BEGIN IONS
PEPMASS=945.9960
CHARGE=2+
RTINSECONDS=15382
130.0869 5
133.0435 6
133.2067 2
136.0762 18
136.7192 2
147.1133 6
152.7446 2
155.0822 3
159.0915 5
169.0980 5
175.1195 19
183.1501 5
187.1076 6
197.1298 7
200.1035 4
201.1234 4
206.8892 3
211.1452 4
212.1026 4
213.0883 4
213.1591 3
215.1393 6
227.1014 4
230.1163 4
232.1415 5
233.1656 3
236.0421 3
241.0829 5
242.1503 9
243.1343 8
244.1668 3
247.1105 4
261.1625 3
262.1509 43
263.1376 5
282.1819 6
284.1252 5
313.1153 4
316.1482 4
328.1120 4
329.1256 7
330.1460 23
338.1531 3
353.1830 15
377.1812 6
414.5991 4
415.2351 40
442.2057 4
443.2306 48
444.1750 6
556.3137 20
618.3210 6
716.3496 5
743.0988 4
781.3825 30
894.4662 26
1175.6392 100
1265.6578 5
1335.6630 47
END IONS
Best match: (pyro)-QFALLC(cam)PALLYQIDSR
Chance of being right: 99%
PTMs: cyclisation to pyroglutamate on the N-terminus and carbamidomethylation on C6; Matched intensity: 73%; Protein match: Zinc transporter ZIP5 (SLC39A5, Q6ZMH5); Location: 180-195; Organism: Homo sapiens; Measured neutral mass: 1889.977 Da
Peak assignments: imm(C(cam)) = 133.0435, imm(Y) = 136.0762, internal-PA = 169.0980, y1 = 175.1195, internal-QI = 242.1503, y2 = 262.1509, internal-PAL = 282.1819, b3-NH3 = 313.1153, internal-IDS = 316.1482, internal-C(cam)PA = 329.1256, b3 = 330.1460, y3 = 377.1812, a4 = 415.2351, b4 = 443.2306, b5 = 556.3137, y5 = 618.3210, b6 = 716.3496, y6 = 781.3825, y7 = 894.4662, y10 = 1175.6392, y11 = 1335.6630

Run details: Organism: Homo sapiens. Proteins were cut into peptides with trypsin. Ions fragmented via HCD.